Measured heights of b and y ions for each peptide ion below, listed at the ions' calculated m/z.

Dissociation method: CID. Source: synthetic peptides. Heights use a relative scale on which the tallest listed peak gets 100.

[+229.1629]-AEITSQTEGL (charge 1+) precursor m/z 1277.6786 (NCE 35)
430.250 86 b2
543.334 84 b3
547.272 1 y5
644.382 83 b4
731.414 57 b5
859.472 100 b6
960.520 59 b7
1089.562 96 b8
1146.584 33 b9

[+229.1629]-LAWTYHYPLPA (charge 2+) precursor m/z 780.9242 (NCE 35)
343.254 1 b1
397.245 5 y4
414.291 2 b2
501.274 22 b6++
560.308 6 y5
574.282 2 y9++
582.806 43 b7++
600.371 1 b3
631.332 12 b8++
687.874 100 b9++
697.367 1 y6
701.418 3 b4
736.400 4 b10++
864.482 8 b5
1001.541 16 b6
1164.604 42 b7
1374.741 4 b9

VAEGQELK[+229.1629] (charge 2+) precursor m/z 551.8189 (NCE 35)
171.113 3 b2
300.155 12 b3
357.177 7 b4
373.734 5 y4++
376.276 100 y1
402.245 2 y5++
466.766 34 y6++
485.235 23 b5
489.360 74 y2
502.285 17 y7++
614.278 27 b6
618.402 51 y3
727.362 33 b7
746.461 12 y4
803.482 35 y5
932.525 6 y6

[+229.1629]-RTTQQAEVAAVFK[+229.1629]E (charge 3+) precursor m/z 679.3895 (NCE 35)
358.716 1 b4++
376.231 3 y4++
386.271 3 b1
422.746 4 b5++
447.268 4 y6++
458.264 6 b6++
487.319 4 b2
505.318 21 y2
522.785 41 b7++
561.324 3 y8++
572.320 79 b8++
588.367 6 b3
596.842 3 y9++
607.838 87 b9++
643.357 100 b10++
652.387 54 y3
660.872 40 y10++
692.891 27 b11++
716.425 1 b4
751.455 21 y4
766.425 11 b12++
822.492 21 y5
844.484 1 b5
893.529 21 y6
915.521 4 b6
992.598 4 y7
1044.564 4 b7
1143.632 4 b8
1214.669 3 b9
1285.706 3 b10

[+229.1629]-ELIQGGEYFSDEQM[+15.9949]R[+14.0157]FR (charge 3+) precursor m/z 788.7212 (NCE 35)
448.724 1 y6++
585.381 1 b3
713.440 1 b4
767.398 100 y5
770.461 2 b5
956.525 3 b7
1003.475 1 y16++
1095.522 1 b16++
1119.588 1 b8
1468.716 2 b11

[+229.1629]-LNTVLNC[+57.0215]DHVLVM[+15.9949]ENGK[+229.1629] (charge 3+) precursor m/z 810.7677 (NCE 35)
376.276 5 y1
433.297 10 y2
547.340 15 y3
558.345 2 b3
636.353 12 y9++
648.832 51 b9++
657.413 7 b4
676.383 22 y4
698.366 93 b10++
754.908 100 b11++
770.497 7 b5
804.443 2 b12++
823.418 17 y5
877.960 12 b13++
884.540 2 b6
887.445 2 y13++
922.487 20 y6
942.481 12 b14++
999.503 10 b15++
1028.014 5 b16++
1035.571 32 y7
1044.571 7 b7
1134.639 7 y8
1159.598 15 b8

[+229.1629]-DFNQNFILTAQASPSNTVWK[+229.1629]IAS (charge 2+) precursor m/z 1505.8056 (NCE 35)
492.266 5 b2
606.308 10 b3
647.429 13 y4
734.367 15 b4
833.508 25 y5
844.962 4 y14++
848.410 34 b5
932.577 6 y6
952.028 2 y16++
995.478 85 b6
1033.624 11 y7
1082.104 2 y18++
1108.562 99 b7
1147.667 6 y8
1203.155 9 y20++
1221.646 99 b8
1234.699 11 y9
1260.176 3 y21++
1322.694 44 b9
1331.752 100 y10
1333.711 7 y22++
1361.224 77 b20++
1393.731 27 b10
1417.766 78 b21++
1418.784 81 y11
1453.284 85 b22++
1489.821 24 y12
1521.790 25 b11
1592.827 45 b12
1617.880 43 y13
1679.859 46 b13
1688.917 42 y14
1776.912 2 b14
1789.965 58 y15
1863.944 2 b15
1903.049 39 y16
1977.987 2 b16